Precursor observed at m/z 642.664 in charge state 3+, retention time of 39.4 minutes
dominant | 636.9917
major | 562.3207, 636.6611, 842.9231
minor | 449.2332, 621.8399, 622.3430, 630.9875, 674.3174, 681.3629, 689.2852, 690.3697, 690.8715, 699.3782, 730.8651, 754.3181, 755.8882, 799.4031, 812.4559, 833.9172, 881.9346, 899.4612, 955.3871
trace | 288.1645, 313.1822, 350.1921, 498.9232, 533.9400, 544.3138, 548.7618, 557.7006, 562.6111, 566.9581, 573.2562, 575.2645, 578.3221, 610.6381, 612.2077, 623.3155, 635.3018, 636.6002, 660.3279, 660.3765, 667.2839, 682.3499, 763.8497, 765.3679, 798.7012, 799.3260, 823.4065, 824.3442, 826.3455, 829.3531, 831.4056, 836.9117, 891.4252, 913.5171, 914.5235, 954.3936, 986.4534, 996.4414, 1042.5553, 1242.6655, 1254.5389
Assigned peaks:
449.2332 y4
562.3207 y5
699.3782 y6
350.1921 y6(2+)
812.4559 y7
913.5171 y8
1042.5553 y9
578.3221 y10(2+)
1242.6655 y11
621.8399 y11(2+)
690.3697 y12(2+)
755.8882 y13(2+)
799.4031 y14(2+)
842.9231 y15(2+)
899.4612 y16(2+)
544.3138 y5-H2O
681.3629 y6-H2O
682.3499 y6-NH3
833.9172 y15-H2O(2+)
667.2839 b6-NH3
754.3181 b7-NH3
996.4414 b9-NH3
548.7618 b10-H2O(2+)
674.3174 b12-NH3(2+)
730.8651 b13-NH3(2+)
831.4056 b15-NH3(2+)
881.9346 b16-NH3(2+)
636.6611 parent-H2O(3+)
636.9917 parent-NH3(3+)
622.3430 y11(2+) 13C
690.8715 y12(2+) 13C
Match: QLSSMHSLETLHLSNTK [99%]
Mods: none | Elemental formula: C81H136N24O28S | Monoisotopic mass: 1924.9677 Da | Matched intensity: 74% | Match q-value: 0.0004 | Observed mass: 1924.970 Da | Residues whose order the peaks leave open: S14-K17

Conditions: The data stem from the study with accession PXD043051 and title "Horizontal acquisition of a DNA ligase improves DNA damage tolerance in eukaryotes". The sample was prepared from Adineta vaga. Cleaved with trypsin. The instrument in this experiment was timsTOF Pro.